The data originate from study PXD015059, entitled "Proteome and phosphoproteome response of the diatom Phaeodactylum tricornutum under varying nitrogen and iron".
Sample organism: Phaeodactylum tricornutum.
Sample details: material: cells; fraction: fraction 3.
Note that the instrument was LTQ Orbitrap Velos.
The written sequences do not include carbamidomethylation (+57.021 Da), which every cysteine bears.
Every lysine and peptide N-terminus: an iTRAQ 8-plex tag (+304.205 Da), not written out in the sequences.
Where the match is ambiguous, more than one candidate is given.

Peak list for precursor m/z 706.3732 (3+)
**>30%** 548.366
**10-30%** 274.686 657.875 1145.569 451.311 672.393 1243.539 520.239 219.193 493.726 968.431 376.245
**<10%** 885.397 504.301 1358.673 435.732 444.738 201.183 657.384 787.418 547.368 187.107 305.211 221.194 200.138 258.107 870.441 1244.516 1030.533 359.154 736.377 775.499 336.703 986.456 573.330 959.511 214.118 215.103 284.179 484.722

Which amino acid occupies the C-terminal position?
It is lysine (K).

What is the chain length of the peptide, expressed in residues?
A total of 14 residues.

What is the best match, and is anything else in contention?
1. AQS(ph)VDTAADVNIPK (prob. 99%)

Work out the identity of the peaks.
y2: 548.366
y2^2+: 274.686
b9-H3PO4: 1145.569
y1: 451.311
b4-H3PO4: 672.393
b9: 1243.539
b6-H2O: 968.431
b1: 376.245
b5: 885.397
b2: 504.301
b11-H3PO4: 1358.673
b5-H3PO4: 787.418
int(VD-CO): 187.107
intact tag: 305.211
int(AAD): 258.107
b8-H3PO4: 1030.533
int(DTAA): 359.154
y4: 775.499
b6: 986.456
b3-H3PO4: 573.330
b7-H3PO4: 959.511
int(VN): 214.118
int(VD): 215.103

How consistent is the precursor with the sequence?
Expected m/z 706.3748; deviation -2.3 ppm.

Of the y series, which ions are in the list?
y1, y2 and y4.

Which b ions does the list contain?
b1, b2, b5, b6 and b9.